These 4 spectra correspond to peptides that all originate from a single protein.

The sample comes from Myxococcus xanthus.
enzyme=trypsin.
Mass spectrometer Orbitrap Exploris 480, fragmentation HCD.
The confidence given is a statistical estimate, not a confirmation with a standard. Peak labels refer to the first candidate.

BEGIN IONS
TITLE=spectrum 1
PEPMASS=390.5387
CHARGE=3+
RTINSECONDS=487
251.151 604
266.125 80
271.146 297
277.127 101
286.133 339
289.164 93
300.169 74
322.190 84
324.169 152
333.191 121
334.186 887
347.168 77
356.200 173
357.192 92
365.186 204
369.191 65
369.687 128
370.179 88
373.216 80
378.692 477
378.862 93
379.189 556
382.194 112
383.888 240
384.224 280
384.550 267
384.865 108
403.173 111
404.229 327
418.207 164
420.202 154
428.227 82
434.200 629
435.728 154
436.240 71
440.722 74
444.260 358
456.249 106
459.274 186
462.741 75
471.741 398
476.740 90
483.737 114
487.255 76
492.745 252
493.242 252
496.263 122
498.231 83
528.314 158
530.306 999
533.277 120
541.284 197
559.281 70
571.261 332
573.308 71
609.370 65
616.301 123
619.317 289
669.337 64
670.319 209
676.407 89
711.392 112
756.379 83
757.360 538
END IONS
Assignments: y3 = 347.168, y4 = 434.200, y5 = 571.261, y5^2+ = 286.133, y6 = 670.319, y7 = 757.360, y7^2+ = 379.189, y8^2+ = 435.728, y9^2+ = 492.745, b3 = 300.169, y5-18^2+ = 277.127, y7-18^2+ = 370.179, y9-18^2+ = 483.737, p-17^3+ = 384.865, SVH internal = 324.169, y9^2+ isotope = 493.242
Proposed peptides:
1. GKNISVHSGDR [99%]

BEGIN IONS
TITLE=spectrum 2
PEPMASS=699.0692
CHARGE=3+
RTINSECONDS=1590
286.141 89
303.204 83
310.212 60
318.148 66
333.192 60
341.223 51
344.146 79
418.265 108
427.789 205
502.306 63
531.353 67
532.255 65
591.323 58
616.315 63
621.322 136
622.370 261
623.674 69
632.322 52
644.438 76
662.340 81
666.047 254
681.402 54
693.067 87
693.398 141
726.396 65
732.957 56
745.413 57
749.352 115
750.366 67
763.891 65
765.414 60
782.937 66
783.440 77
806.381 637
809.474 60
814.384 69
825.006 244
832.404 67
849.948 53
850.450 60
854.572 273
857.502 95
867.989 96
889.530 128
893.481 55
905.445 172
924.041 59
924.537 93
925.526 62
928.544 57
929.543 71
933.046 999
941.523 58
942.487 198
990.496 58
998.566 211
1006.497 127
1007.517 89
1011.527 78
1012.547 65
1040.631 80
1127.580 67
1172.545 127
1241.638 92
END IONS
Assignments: y4 = 418.265, y5 = 531.353, y6 = 644.438, y8 = 854.572, y8^2+ = 427.789, y10 = 1040.631, y16^2+ = 825.006, y17^2+ = 889.530, y18^2+ = 933.046, y18^3+ = 622.370, y19^2+ = 998.566, y19^3+ = 666.047, b3 = 318.148, b12 = 1241.638, b12^2+ = 621.322, b14^2+ = 726.396, b15^2+ = 782.937, b17^2+ = 867.989, b18^2+ = 924.537, y18-18^2+ = 924.041, p-18^3+ = 693.067, p-17^3+ = 693.398, VGE internal = 286.141, b15^2+ isotope = 783.440
Proposed peptides:
1. VMSEGKRPAVGEPLLLGITK [99%]
Further peaks fit a co-eluting peptide: VGAGTMVDTWATVGSC[+57.0215]AQVGK (3+, m/z 699.01): y3 = 303.204, b7 = 616.315, y8 = 806.381, y9 = 905.445, y10 = 1006.497

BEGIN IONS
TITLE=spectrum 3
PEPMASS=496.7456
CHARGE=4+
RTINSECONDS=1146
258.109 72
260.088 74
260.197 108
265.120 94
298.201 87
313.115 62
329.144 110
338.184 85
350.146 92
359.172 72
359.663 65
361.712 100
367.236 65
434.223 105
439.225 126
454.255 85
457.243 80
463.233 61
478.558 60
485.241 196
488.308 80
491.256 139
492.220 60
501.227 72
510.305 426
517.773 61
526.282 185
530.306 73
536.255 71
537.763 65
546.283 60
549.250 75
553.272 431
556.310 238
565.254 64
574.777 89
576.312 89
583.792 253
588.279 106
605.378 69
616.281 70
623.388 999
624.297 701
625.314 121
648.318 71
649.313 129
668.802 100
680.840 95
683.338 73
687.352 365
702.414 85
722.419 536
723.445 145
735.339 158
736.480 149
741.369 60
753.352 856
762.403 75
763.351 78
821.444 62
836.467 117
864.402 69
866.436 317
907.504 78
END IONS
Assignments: y2 = 260.197, y4 = 488.308, y6 = 722.419, y6^2+ = 361.712, y7 = 836.467, y8 = 907.504, y8^2+ = 454.255, y10^2+ = 526.282, y11^2+ = 583.792, y12^2+ = 649.313, b6 = 556.310, b7 = 687.352, y10-17^2+ = 517.773, AGE internal = 258.109, DGS internal = 260.088, AGEA internal = 329.144, PHD internal = 350.146, PHDI internal = 463.233, PHDIL internal = 576.312
Proposed peptides:
1. VKAGEAMMDGSANPHDILK [99%]
Further peaks fit a co-eluting peptide: AGKGPVLLEANTYR (3+, m/z 496.94): y2 = 338.184, b6 = 510.305, y4 = 553.272, b7 = 623.388, y6 = 753.352, y7 = 866.436

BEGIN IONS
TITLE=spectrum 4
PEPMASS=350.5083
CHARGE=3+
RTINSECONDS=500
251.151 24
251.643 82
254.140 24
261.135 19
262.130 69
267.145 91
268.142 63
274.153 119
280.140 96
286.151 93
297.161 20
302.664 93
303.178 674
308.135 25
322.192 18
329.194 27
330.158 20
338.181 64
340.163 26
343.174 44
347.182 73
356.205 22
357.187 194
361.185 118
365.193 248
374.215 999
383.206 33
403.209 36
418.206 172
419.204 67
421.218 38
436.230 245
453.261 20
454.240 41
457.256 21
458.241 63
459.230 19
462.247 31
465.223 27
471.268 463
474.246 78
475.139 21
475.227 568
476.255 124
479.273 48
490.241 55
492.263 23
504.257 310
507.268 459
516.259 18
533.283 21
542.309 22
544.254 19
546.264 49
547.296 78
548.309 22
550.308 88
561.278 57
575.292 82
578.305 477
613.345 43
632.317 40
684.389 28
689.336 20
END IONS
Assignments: y3 = 361.185, y4 = 418.206, y5 = 475.227, y6 = 546.264, b3 = 357.187, b4 = 504.257, b5 = 575.292, b6 = 632.317, b7 = 689.336, y3-18 = 343.174, b3-17 = 340.163, a3 = 329.194, a5 = 547.296
Proposed peptides:
1. AREFAGGEGR [99%]
Further peaks fit a co-eluting peptide: NLHAAAPAGAR (3+, m/z 350.19): y3 = 303.178, b3 = 365.193, y4 = 374.215, b4 = 436.230, y5 = 471.268, b5 = 507.268, y6 = 542.309, b6 = 578.305, y7 = 613.345

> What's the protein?
DNA-directed RNA polymerase subunit beta' (rpoC, Q1D7U2).

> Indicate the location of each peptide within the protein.
AREFAGGEGR (517-526), GKNISVHSGDR (1184-1194), VKAGEAMMDGSANPHDILK (1195-1213), VMSEGKRPAVGEPLLLGITK (1283-1302).

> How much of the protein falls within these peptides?
In residues: 60 of 1403, or 4%.